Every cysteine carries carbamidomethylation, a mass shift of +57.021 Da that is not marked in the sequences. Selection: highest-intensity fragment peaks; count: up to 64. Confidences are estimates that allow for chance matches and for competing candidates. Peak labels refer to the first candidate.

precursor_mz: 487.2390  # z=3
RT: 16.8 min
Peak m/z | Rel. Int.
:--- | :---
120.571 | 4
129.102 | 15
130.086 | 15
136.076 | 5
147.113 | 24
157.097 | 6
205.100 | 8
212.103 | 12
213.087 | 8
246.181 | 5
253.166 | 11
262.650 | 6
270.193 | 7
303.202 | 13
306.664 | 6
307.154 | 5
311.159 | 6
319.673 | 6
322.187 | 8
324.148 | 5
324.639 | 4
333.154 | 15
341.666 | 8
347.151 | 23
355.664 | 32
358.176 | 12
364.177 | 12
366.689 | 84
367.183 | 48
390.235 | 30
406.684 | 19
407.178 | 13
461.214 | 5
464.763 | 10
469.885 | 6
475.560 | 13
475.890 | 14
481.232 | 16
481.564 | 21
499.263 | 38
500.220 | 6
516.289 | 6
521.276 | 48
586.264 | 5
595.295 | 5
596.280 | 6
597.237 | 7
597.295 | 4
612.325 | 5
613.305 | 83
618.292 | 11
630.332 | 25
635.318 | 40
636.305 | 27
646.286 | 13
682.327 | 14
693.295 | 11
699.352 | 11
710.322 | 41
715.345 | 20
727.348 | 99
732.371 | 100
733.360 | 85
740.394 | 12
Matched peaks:
129.102,y1-H2O
130.086,y1-NH3
147.113,y1
157.097,GV internal
212.103,NP internal
246.181,y2
253.166,b2-NH3
270.193,b2
303.202,y3
307.154,b5 2+
355.664,b6-NH3 2+
358.176,y7-NH3 2+
364.177,b6 2+
366.689,y7 2+
390.235,y4
461.214,b8-NH3 2+
481.232,p-NH3 3+
481.564,p-NH3 3+ iso1
499.263,b4
500.220,RNDN internal
521.276,y5
586.264,y11-H2O 2+
595.295,b5-H2O
596.280,b5-NH3
613.305,b5
618.292,y6-NH3
635.318,y6
699.352,a6
710.322,b6-NH3
715.345,y7-NH3
727.348,b6
732.371,y7
Putative IDs:
- IRNDNNPNMSGVK selected as M+1 (prob. 0.45)
- IRNDNNPN[+0.9840]MSGVK (prob. 0.40)

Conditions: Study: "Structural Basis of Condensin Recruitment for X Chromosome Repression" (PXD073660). This sample is of Caenorhabditis elegans origin. Conditions of this sample: treatment: BS3 cross-linking; dose: 0.5 mM BS3; extract: in-gel trypsin digest of cross-linked bands. Proteolysis: trypsin. Acquisition was done on Orbitrap Ascend.